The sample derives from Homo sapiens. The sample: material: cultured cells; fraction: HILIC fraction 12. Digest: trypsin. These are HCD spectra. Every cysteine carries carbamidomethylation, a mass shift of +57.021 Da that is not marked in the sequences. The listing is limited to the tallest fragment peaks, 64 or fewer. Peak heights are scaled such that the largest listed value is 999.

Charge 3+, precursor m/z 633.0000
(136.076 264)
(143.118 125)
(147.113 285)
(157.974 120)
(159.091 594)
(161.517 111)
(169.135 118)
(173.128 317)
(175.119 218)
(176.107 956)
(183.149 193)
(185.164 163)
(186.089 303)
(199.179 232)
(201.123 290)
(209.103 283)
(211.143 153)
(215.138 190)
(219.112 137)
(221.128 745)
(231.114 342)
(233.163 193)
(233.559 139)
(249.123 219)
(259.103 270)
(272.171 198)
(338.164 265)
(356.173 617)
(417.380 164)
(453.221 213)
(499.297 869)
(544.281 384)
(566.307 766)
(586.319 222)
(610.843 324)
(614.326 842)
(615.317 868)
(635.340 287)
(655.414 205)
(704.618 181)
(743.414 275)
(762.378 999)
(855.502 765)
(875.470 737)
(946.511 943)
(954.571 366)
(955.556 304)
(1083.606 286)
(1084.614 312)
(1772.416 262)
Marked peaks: 175.119 y1 | 272.171 y2 | 499.297 y4 | 614.326 y5 | 855.502 y7 | 954.571 y8 | 1083.606 y9 | 610.843 y10(2+) | 875.470 y14(2+) | 249.123 b2 | 231.114 b2-H2O | 221.128 a2 | 159.091 imm(W) | 1084.614 y9 isotope
Assignment: FTEWLHEVLKDVQPR
Estimated confidence: 90%
Alternatives: none
Modified residues: none
Formula: C88H133N23O24
Theoretical neutral mass: 1895.9894 Da
Precursor error: -5.9 ppm
Bond coverage: 10 of 14
Organism: Homo sapiens
Observed mass: 1895.978 Da
Order taken from the database: E3-L5, L9-K10, V12-Q13